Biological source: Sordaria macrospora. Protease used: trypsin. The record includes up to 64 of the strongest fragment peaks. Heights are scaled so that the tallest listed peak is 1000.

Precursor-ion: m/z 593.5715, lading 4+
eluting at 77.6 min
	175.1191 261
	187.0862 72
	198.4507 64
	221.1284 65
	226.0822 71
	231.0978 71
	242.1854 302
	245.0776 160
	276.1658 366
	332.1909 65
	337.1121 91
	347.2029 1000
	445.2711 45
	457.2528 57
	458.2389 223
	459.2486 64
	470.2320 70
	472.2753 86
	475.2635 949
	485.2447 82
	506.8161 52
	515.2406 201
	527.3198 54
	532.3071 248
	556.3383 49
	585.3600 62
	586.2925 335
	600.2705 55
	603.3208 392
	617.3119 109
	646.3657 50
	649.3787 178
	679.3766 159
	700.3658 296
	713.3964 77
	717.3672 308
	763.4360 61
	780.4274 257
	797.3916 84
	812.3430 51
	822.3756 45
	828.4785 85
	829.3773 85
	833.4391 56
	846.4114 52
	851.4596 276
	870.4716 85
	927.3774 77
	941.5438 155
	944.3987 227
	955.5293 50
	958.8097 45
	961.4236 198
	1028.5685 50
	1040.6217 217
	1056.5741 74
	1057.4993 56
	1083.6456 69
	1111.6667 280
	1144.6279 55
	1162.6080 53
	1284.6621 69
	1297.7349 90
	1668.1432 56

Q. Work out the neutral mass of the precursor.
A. Neutral mass = 4 × (m/z − 1.00728) = 2370.257 Da.

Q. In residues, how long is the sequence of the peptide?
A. It contains 20 residues.

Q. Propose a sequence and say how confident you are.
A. LKTEIDKIVAWLDENQQATR (99%)

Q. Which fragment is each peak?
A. {"y1 +R": 175.12, "y2 +T": 276.17, "y3 +A": 347.20, "y4 +Q": 475.26, "y5 +Q": 603.32, "y6 +N": 717.37, "y7 +E": 846.41, "y8 +D": 961.42, "b2 +LK": 242.19, "b4 +TE": 472.28, "b5 +I": 585.36, "b7 +DK": 828.48, "b9 +IV": 1040.62, "b10 +A": 1111.67, "b10++": 556.34, "b11 +W": 1297.73, "b11++": 649.38, "b13++ +LD": 763.44, "y4-H2O": 457.25, "y4-NH3": 458.24, "y5-NH3": 586.29, "y7-NH3": 829.38, "y8-NH3": 944.40, "y9-NH3": 1057.50, "internal TE": 231.10, "internal DE": 245.08}
Likely interfering peptide: AGQNVFPTLATFSLQGK (3+, m/z 593.65): y3 332.19, b5 470.23, y5 532.31, y6 679.38, y7 780.43, y8 851.46